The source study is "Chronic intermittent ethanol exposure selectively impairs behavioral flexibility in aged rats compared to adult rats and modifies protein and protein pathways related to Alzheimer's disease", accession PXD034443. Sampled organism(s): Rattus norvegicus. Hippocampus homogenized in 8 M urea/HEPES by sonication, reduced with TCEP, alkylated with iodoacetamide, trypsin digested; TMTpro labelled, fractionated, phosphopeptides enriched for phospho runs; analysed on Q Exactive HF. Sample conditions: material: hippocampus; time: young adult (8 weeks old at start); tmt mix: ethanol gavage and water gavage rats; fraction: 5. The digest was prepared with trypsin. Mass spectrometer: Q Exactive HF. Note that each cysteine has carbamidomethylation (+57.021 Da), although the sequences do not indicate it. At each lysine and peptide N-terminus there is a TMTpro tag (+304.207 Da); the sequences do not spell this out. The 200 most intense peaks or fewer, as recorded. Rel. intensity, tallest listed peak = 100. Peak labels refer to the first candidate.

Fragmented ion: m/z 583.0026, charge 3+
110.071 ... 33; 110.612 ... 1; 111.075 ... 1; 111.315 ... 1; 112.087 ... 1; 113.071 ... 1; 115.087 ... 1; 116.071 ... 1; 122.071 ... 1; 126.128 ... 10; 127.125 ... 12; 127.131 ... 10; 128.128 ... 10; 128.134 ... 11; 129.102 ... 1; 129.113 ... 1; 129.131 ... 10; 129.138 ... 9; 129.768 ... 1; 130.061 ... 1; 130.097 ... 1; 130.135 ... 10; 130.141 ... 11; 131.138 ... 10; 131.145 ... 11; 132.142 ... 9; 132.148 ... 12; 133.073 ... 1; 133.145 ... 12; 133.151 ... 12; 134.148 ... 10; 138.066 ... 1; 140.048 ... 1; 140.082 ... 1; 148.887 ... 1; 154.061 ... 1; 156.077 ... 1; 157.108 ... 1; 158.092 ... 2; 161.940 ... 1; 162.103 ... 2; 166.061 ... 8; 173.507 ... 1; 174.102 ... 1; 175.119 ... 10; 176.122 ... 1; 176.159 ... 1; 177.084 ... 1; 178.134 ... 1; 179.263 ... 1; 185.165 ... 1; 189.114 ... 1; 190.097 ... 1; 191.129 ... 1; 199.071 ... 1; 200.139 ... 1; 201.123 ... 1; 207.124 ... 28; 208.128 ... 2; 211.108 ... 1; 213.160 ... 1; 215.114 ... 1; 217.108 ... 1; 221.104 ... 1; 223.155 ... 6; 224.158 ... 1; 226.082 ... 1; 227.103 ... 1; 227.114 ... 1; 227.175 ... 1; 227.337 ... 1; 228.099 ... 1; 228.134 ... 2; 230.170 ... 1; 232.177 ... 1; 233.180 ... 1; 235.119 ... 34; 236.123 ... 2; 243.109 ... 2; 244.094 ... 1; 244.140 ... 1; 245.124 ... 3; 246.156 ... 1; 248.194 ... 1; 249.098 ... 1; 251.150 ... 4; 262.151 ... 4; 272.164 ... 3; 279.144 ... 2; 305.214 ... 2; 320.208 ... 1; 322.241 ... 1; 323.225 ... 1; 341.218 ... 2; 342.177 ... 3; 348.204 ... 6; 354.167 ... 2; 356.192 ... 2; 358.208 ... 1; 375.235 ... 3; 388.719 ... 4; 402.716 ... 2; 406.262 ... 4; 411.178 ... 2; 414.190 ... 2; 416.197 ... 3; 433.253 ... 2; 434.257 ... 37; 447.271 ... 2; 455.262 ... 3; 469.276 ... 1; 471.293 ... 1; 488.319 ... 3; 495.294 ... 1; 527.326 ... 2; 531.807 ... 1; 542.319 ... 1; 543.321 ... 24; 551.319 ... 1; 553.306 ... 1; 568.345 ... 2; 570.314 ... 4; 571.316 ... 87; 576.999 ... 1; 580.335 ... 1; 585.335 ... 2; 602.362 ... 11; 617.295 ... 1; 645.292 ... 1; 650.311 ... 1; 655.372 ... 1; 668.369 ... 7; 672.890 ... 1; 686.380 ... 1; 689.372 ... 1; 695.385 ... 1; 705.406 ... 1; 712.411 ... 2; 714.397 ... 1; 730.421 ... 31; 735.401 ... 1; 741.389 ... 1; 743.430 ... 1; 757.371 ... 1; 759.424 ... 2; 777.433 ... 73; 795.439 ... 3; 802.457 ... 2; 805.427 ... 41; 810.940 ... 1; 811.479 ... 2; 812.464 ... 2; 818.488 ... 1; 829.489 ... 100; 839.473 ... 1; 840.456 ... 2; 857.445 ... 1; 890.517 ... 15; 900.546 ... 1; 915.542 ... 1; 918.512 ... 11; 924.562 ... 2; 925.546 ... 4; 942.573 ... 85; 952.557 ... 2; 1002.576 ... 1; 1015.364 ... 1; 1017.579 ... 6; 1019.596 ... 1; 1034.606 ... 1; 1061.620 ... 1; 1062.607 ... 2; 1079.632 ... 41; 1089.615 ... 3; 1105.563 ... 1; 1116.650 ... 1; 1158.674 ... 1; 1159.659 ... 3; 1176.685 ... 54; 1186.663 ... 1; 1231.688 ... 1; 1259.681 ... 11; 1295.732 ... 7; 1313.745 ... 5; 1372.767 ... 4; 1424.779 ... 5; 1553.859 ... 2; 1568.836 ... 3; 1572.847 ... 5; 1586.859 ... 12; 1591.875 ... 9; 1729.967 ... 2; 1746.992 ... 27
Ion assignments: 175.12 is y1 +R; 262.15 is y2 +S; 375.24 is y3 +L; 488.32 is y4 +L; 602.36 is y5 +N; 730.42 is y6 +Q; 829.49 is y7 +V; 942.57 is y8 +I; 1079.63 is y9 +H; 1176.69 is y10 +P; 1313.75 is y11 +H; 434.26 is b1 +E; 571.32 is b2 +H; 668.37 is b3 +P; 805.43 is b4 +H; 918.51 is b5 +I; 1017.58 is b6 +V; 1259.68 is b8 +QN; 1372.77 is b9 +L; 743.43 is b10^2+ +L; 157.11 is y1-18; 158.09 is y1-17; 244.14 is y2-18; 245.12 is y2-17; 358.21 is y3-17; 471.29 is y4-17; 585.34 is y5-17; 712.41 is y6-18; 811.48 is y7-18; 812.46 is y7-17; 924.56 is y8-18; 925.55 is y8-17; 1061.62 is y9-18; 1062.61 is y9-17; 531.81 is y9-17^2+; 1158.67 is y10-18; 1159.66 is y10-17; 580.34 is y10-17^2+; 1295.73 is y11-18; 553.31 is b2-18; 406.26 is a1; 543.32 is a2; 777.43 is a4; 890.52 is a5; 1231.69 is a8; 577.00 is prec-18^3+; 1746.99 is prec; 185.17 is internal IV-28; 200.14 is internal VQ-28; 201.12 is internal LS; 207.12 is internal HP-28; 213.16 is internal IV; 215.11 is internal QN-28; 223.16 is internal HI-28; 227.18 is internal LL; 228.13 is internal VQ; 235.12 is internal HP; 243.11 is internal QN; 251.15 is internal HI; 341.22 is internal IVQ; 342.18 is internal VQN; 348.20 is internal PHI; 356.19 is internal QNL; 447.27 is internal PHIV; 455.26 is internal IVQN; 469.28 is internal QNLL; 689.37 is internal PHIVQN; 110.07 is imm. H; 112.09 is imm. R-17; 129.11 is imm. R; 305.21 is tag ion; 126.13 is reporter ion; 127.13 is reporter ion; 127.13 is reporter ion; 128.13 is reporter ion; 128.13 is reporter ion; 129.13 is reporter ion; 129.14 is reporter ion; 130.14 is reporter ion; 130.14 is reporter ion; 131.14 is reporter ion; 131.15 is reporter ion; 132.14 is reporter ion; 132.15 is reporter ion; 133.15 is reporter ion; 133.15 is reporter ion; 134.15 is reporter ion; 111.08 is imm. H 13C; 176.12 is y1 13C; 208.13 is internal HP-28 13C; 224.16 is internal HI-28 13C; 236.12 is internal HP 13C
Peptide call: EHPHIVQNLLSR (99%)
Modified residues: only the fixed ones | Calculated mass: 1745.9861 Da | Precursor mass error: -0.1 ppm | Intensity explained: 89% | From protein: Arylsulfatase B (Arsb, P50430) | Residues: 485-496 | Order taken from the database: none